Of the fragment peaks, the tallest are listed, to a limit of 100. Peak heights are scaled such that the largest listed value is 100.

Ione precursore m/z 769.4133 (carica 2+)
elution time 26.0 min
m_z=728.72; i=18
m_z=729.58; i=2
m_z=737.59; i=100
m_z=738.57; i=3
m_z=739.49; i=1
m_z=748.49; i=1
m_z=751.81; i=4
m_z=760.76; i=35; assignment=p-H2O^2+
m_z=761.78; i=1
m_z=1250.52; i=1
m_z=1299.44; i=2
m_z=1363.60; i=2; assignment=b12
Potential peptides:
1) QAAAYREM[Oxidation]SLLLR | 0.90
PTMs: oxidation on M8
Calculated monoisotopic mass: 1536.8082 Da
Precursor error: +2.5 ppm
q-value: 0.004
Protein match: ATP synthase subunit alpha (atpA, A0A2T5IN56)
Protein positions: 266-278
Precursor neutral mass: 1536.812 Da

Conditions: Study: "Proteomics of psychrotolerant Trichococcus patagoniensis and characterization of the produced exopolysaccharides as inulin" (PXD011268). Source species: Trichococcus patagoniensis. Cleaved with trypsin. Tandem mass spectra were obtained on LTQ Orbitrap by means of CID fragmentation. The fragment scans are low resolution (about ±0.5 m/z).